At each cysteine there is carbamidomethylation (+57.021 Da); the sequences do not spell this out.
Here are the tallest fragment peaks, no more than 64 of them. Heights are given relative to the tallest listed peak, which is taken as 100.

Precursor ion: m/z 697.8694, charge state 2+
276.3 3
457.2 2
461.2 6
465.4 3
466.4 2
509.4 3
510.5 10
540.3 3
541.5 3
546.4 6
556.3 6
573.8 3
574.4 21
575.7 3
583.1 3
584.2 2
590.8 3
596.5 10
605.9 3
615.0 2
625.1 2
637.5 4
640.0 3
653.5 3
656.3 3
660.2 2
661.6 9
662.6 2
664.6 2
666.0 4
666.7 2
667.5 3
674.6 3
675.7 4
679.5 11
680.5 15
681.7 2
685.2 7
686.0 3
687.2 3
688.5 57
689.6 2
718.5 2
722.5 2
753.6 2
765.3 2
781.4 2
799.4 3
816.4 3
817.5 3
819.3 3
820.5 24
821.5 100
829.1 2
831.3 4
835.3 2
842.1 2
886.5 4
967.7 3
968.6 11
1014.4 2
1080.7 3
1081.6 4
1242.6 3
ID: IAELM(ox)PGASGAEVK(+6) - 99%
Molecular formula: C53[13C]6H101N15O21S | Calculated mass: 1393.7218 Da | Precursor error: +1.7 ppm | Matched intensity: 55% | Species: Mus musculus | Measured neutral mass: 1393.724 Da | Stretches of unproven order: I1-A2, P6-G7, G10-V13
Peak assignments: 509.4: y(5), 596.5: y(6), 667.5: y(7), 821.5: y(9), 968.6: y(10), 1081.6: y(11), 605.9: y(12)++, 574.4: b(5), 799.4: b(8), 886.5: b(9), 1242.6: b(13), 556.3: b(5)-H2O, 653.5: b(6)-H2O, 546.4: a(5), 688.5: parent-H2O++

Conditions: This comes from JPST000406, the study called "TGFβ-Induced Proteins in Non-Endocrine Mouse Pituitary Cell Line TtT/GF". Sample: Mus musculus. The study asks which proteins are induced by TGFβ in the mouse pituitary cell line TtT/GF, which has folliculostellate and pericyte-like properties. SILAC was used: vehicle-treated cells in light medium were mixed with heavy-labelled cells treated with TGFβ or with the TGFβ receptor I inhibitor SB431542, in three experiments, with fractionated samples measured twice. The sample: strain: TtT/GF; material: cultured cells; silac mix: vehicle (light) and TGFβ (heavy); fraction: fraction 4. Peptides were produced with trypsin as the protease. Recorded on LTQ Orbitrap. Fragment masses are of low resolution, good to about 0.5 m/z.